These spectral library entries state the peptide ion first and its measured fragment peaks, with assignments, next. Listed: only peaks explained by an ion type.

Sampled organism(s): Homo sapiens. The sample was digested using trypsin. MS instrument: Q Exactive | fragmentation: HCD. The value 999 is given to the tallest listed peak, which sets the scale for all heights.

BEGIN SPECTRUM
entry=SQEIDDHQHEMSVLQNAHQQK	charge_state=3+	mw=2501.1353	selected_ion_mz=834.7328
# | Ion m/z | Relative | assignment
----- | ----- | ----- | -----
1 | 216.100 | 999 | b2
2 | 258.151 | 230 | y2-17
3 | 275.176 | 247 | y2
4 | 345.145 | 624 | b3
5 | 386.212 | 248 | y3-17
6 | 540.293 | 337 | y4
7 | 610.262 | 544 | b10^2
8 | 642.323 | 196 | y11^2
9 | 675.788 | 279 | b11^2
10 | 708.357 | 149 | y6-17
11 | 710.293 | 477 | b12-18^2
12 | 719.301 | 410 | b12^2
13 | 725.377 | 448 | y6
14 | 759.832 | 385 | b13-18^2
15 | 760.317 | 251 | b13-17^2
16 | 768.836 | 167 | b13^2
17 | 775.380 | 170 | y13^2
18 | 825.385 | 437 | b14^2
19 | 829.064 | 241 | p-17^3
20 | 853.443 | 454 | y7
21 | 965.468 | 186 | y16^2
22 | 966.521 | 858 | y8
23 | 1022.984 | 440 | y17^2
24 | 1065.582 | 238 | y9
25 | 1070.998 | 154 | y18-17^2
26 | 1079.519 | 372 | y18^2
27 | 1135.039 | 248 | y19-18^2
28 | 1135.544 | 531 | y19-17^2
29 | 1144.043 | 661 | y19^2
30 | 1152.594 | 341 | y10
31 | 1266.631 | 173 | y11-17
32 | 1283.646 | 335 | y11
33 | 1395.663 | 222 | y12-17
END SPECTRUM
ID confidence: high, 99%

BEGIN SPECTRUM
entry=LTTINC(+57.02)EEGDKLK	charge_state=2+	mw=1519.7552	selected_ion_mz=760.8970
# | Ion m/z | Relative | assignment
----- | ----- | ----- | -----
1 | 129.104 | 999 | y1-18
2 | 130.087 | 150 | y1-17
3 | 147.115 | 186 | y1
4 | 187.146 | 452 | a2
5 | 197.131 | 189 | b2-18
6 | 215.142 | 252 | b2
7 | 260.199 | 109 | y2
8 | 298.180 | 623 | b3-18
9 | 316.188 | 96 | b3
10 | 546.763 | 135 | y9^2
11 | 560.354 | 116 | y5
12 | 603.310 | 136 | y10^2
13 | 644.829 | 99 | y11-18^2
14 | 653.829 | 343 | y11^2
15 | 689.396 | 136 | y6
16 | 751.868 | 575 | p-18^2
17 | 752.360 | 504 | p-17^2
18 | 818.424 | 117 | y7
19 | 978.466 | 236 | y8
20 | 1075.481 | 119 | y9-17
21 | 1092.510 | 655 | y9
22 | 1205.591 | 210 | y10
23 | 1306.641 | 223 | y11
END SPECTRUM
ID confidence: high, 99%

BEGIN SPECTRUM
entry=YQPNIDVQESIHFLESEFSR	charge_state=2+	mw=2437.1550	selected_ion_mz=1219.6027
# | Ion m/z | Relative | assignment
----- | ----- | ----- | -----
1 | 175.121 | 79 | y1
2 | 201.127 | 26 | internal SI
3 | 212.106 | 211 | internal PN
4 | 262.152 | 30 | y2
5 | 275.109 | 56 | b2-17
6 | 292.132 | 194 | b2
7 | 325.192 | 156 | internal PNI
8 | 409.227 | 76 | y3
9 | 440.219 | 273 | internal PNID
10 | 538.277 | 33 | y4
11 | 539.290 | 100 | internal PNIDV
12 | 616.314 | 53 | b5
13 | 625.303 | 147 | y5
14 | 732.347 | 28 | y12-17^2
15 | 754.352 | 109 | y6
16 | 813.390 | 39 | b7-17
17 | 830.421 | 52 | b7
18 | 854.433 | 69 | y14^2
19 | 867.429 | 176 | y7
20 | 911.953 | 39 | y15^2
21 | 912.456 | 55 | y15^2 isotope
22 | 958.483 | 35 | b8
23 | 968.496 | 80 | y16^2
24 | 1014.503 | 226 | y8
25 | 1065.032 | 66 | y18-18^2
26 | 1065.530 | 155 | y18-17^2
27 | 1074.034 | 999 | y18^2
28 | 1129.562 | 65 | y19-17^2
29 | 1134.550 | 51 | y9-17
30 | 1151.568 | 402 | y9
31 | 1210.584 | 46 | p-18^2
32 | 1264.648 | 104 | y10
33 | 1351.679 | 251 | y11
34 | 1424.691 | 58 | b12
35 | 1480.733 | 219 | y12
36 | 1571.755 | 52 | b13
37 | 1591.775 | 71 | y13-17
38 | 1608.783 | 298 | y13
39 | 1707.854 | 152 | y14
40 | 1935.930 | 42 | y16
END SPECTRUM
ID confidence: high, 99%

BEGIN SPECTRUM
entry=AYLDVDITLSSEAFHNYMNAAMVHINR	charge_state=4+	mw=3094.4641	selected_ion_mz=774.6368
# | Ion m/z | Relative | assignment
----- | ----- | ----- | -----
1 | 235.111 | 999 | b2
2 | 289.164 | 160 | y2
3 | 348.194 | 173 | b3
4 | 402.250 | 153 | y3
5 | 463.223 | 265 | b4
6 | 485.218 | 189 | internal EAFH
7 | 539.312 | 510 | y4
8 | 638.374 | 342 | y5
9 | 677.320 | 137 | b6
10 | 769.401 | 424 | y6
11 | 785.877 | 234 | y13^2
12 | 840.457 | 311 | y7
13 | 859.422 | 196 | y14^2
14 | 894.938 | 141 | y15^2
15 | 1002.965 | 331 | y17^2
16 | 1008.499 | 173 | y9-17
17 | 1025.521 | 273 | y9
18 | 1046.480 | 933 | y18^2
19 | 1103.016 | 465 | y19^2
20 | 1153.535 | 834 | y20^2
21 | 1156.570 | 239 | y10
22 | 1267.578 | 161 | y22^2
23 | 1433.658 | 372 | y12
24 | 1570.716 | 198 | y13
END SPECTRUM
ID confidence: high, 99%

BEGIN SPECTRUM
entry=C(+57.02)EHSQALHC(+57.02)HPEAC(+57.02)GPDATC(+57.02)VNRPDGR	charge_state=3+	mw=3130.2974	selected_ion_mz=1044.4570
# | Ion m/z | Relative | assignment
----- | ----- | ----- | -----
1 | 232.143 | 999 | y2
2 | 427.145 | 220 | b3
3 | 444.228 | 90 | y4
4 | 514.179 | 100 | b4
5 | 573.286 | 566 | y10^2
6 | 624.229 | 68 | b5-18
7 | 642.232 | 119 | b5
8 | 713.264 | 150 | b6
9 | 779.332 | 80 | b13^2
10 | 823.359 | 171 | y15^2
11 | 826.366 | 238 | b7
12 | 936.411 | 613 | y17^2
13 | 963.392 | 155 | b8
14 | 1004.936 | 344 | y18^2
15 | 1084.957 | 245 | y19^2
16 | 1123.444 | 94 | b9
17 | 1260.493 | 252 | b10
END SPECTRUM
ID confidence: high, 99%